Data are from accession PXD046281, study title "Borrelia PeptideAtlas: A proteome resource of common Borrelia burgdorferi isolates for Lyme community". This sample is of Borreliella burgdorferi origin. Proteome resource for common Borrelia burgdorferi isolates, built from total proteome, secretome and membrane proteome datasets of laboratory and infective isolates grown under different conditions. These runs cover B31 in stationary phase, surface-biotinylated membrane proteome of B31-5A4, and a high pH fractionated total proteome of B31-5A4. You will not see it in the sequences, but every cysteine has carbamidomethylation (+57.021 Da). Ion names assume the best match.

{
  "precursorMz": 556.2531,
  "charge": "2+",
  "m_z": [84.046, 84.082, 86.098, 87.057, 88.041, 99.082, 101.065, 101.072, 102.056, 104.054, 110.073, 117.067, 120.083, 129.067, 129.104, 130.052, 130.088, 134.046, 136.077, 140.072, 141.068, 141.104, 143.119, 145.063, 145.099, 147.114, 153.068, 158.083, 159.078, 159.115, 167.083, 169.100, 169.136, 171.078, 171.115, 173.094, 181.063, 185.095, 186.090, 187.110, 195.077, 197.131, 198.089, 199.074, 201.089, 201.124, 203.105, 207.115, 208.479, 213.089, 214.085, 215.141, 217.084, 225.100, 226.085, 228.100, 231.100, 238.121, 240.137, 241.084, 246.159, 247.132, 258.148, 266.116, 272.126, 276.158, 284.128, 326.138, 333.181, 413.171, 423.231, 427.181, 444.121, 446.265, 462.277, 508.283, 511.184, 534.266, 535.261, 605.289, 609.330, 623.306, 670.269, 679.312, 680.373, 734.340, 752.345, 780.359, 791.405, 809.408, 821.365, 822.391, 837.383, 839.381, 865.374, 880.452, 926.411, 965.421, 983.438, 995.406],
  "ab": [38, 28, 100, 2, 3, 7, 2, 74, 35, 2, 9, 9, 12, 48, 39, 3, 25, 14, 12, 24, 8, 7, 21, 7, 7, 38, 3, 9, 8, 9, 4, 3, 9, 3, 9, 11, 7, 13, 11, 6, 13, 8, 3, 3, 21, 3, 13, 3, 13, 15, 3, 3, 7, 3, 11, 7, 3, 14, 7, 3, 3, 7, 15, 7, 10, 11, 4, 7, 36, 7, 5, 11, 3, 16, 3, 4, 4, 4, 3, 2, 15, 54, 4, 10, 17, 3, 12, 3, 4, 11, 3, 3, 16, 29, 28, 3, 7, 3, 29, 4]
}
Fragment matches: y1 +K (147.114), y2 +E (276.158), y3 +G (333.181), y4 +I (446.265), y5 +Y (609.330), b2 +AN (186.090), y1-H2O (129.104), y1-NH3 (130.088), y2-H2O (258.148), Imm-E-H2O (84.046), Imm-K-NH3 (84.082), Imm-L/I (86.098), Imm-N (87.057), Imm-D (88.041), Imm-E (102.056), Imm-Y (136.077)
Sequences that fit: {"ANN[Deamidated]DSYIGEK": "fairly confident", "AN[Deamidated]NDSYIGEK": "doubtful"}
Mods: deamidation on N3
Chemical formula: C46H70N12O20
Matched intensity: 34%
Cleavages seen: 6 of 9
Precursor neutral mass: 1110.492 Da
Order not shown by the fragments: A1-N2, N3-S5